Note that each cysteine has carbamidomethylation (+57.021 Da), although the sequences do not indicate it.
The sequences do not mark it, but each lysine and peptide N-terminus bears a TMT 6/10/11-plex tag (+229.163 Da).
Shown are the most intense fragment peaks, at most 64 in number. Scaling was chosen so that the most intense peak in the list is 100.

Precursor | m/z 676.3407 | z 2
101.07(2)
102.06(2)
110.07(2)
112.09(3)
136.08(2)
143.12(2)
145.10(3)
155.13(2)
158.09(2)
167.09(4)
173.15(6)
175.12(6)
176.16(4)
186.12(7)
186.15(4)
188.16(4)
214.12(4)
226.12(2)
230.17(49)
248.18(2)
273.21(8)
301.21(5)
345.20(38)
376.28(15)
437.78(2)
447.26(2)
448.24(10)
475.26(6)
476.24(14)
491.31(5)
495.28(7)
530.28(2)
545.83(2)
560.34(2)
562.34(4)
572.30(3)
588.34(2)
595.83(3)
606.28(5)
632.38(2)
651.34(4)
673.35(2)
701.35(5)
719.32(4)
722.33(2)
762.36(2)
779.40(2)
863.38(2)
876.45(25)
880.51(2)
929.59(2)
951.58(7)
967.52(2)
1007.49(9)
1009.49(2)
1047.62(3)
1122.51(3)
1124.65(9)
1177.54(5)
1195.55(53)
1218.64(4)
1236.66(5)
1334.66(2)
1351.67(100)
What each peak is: precursor 1351.67, tag ion 230.17, b1 345.20, y5 876.45, b2 476.24, a2 448.24, y6 1007.49, b4 701.35, y2 491.31, y3 651.34, b6 1218.64, immonium Q 101.07, a4 673.35, y4-NH3 762.36, y4 779.40
Candidates:
1. DMPQCKD: 99%
Modified residues: only the fixed ones
Chemical formula: C50[13C]8H96N12[15N]2O18S2
Intensity explained: 54%
Backbone bonds with an ion: 6 of 6
Organism: Cupriavidus necator
Measured neutral mass: 1350.667 Da
Order not shown by the fragments: none

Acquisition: Organism: Cupriavidus necator H16. Digestion was done with trypsin. Acquired on Q Exactive. Fragments with a clear isotope pattern were recalculated as singly charged ions.